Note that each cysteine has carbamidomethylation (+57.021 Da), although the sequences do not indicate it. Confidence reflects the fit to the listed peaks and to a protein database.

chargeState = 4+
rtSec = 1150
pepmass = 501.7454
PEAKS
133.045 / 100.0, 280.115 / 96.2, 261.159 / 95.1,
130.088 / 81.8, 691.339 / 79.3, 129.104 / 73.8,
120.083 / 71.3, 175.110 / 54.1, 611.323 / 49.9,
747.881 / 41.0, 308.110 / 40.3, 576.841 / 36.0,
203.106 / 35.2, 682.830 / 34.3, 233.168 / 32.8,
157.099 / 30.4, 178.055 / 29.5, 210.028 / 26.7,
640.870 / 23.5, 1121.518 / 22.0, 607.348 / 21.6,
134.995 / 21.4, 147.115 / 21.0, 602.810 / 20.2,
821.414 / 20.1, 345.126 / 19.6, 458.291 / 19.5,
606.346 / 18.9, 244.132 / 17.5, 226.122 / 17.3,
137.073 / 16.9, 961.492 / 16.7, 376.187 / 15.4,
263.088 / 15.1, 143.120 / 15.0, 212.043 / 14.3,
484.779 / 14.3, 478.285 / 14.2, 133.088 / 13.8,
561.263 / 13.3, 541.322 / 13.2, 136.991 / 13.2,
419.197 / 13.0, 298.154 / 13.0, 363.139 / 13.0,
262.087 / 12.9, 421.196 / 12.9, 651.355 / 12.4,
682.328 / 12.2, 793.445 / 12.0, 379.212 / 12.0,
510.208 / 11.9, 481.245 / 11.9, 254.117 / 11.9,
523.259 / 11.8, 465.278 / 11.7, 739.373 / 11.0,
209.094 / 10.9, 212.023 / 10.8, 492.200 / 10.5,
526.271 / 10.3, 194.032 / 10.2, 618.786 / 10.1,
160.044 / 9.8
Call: TTCFICGLERDKFDNK - highly likely
Modified residues: only the fixed ones; Backbone bonds with an ion: 11 of 15; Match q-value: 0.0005; Order not fixed by the main ion series: G7-L8, E9-D11
Fragment matches: 133.045 [imm(C(cam))], 280.115 [int. CF-28], 261.159 [y2], 130.088 [y1-17], 691.339 [y11^2], 129.104 [y1-18], 120.083 [imm(F)], 175.110 [a2], 611.323 [y10^2], 747.881 [y12^2], 308.110 [int. CF], 203.106 [b2], 682.830 [y11-17^2], 147.115 [y1], 602.810 [y10-17^2], 821.414 [y13^2], 345.126 [b3-18], 244.132 [y2-17], 376.187 [y3], 363.139 [b3], 262.087 [int. TC], 421.196 [int. CFI], 651.355 [y5], 682.328 [y11-18^2], 510.208 [b4], 523.259 [y4], 739.373 [y12-17^2], 492.200 [b4-18], 526.271 [y8^2]

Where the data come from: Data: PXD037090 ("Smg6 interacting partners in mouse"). The sample material stems from Mus musculus. The sample: material: testis lysate; treatment: immunoprecipitation with anti-SMG7. Enzymatic digestion was performed using trypsin. Instrument = LTQ Orbitrap Elite; fragmentation = HCD.